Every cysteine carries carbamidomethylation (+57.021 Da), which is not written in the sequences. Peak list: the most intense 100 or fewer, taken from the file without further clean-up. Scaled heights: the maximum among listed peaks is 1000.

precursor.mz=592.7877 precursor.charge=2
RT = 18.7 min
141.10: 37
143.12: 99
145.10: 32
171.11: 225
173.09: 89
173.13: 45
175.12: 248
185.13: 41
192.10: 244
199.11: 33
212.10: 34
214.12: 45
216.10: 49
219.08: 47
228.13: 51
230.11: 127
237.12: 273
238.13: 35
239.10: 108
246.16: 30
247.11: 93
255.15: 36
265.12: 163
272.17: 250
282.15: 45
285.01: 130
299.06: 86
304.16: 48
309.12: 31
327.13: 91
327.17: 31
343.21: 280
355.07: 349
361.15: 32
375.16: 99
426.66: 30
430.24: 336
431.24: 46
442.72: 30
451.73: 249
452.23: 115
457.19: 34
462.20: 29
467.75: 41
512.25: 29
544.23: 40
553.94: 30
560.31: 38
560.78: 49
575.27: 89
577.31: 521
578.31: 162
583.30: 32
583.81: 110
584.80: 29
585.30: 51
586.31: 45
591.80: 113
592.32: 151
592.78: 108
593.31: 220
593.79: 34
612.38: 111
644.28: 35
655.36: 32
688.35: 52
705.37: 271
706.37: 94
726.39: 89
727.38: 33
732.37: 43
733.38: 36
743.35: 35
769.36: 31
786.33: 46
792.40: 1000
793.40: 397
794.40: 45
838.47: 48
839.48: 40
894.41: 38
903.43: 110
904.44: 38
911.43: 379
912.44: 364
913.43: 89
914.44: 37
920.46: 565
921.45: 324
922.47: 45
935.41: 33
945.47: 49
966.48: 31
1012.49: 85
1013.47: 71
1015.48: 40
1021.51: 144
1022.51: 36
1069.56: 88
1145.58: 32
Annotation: y1 +R 175.12, y2 +P 272.17, y3 +A 343.21, y4 +S 430.24, y5 +F 577.31, y6 +Q 705.37, y7 +S 792.40, y8 +Q 920.46, y9 +T 1021.51, b2 +YT 265.12, y2-NH3 255.15, y6-NH3 688.35, y8-NH3 903.43, y8-H2O(2+) 451.73, b2-H2O 247.11, b3-H2O 375.16, b4-H2O 462.20, a2 237.12, int. TQ-H2O 212.10, int. QS 216.10, int. TQ 230.11, a2 M+1 238.13, y4 M+1 431.24, y8-H2O(2+) M+1 452.23, y5 M+1 578.31, y6 M+1 706.37, y7 M+1 793.40, y8-NH3 M+1 904.44, y8 M+1 921.45, y9 M+1 1022.51
ID: YTQSQFSAPR
Posterior probability: 0.99
Other contenders: n/a
Modified residues: none; Monoisotopic mass: 1183.5622 Da; Precursor mass error: -1.1 ppm; Bonds covered: 9 of 9; From protein: Caprin-1 (CAPRIN1, Q14444); Neutral mass: 1183.561 Da; Residues whose order the peaks leave open: none

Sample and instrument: The sample derives from Homo sapiens. Note that fragmentation was by HCD.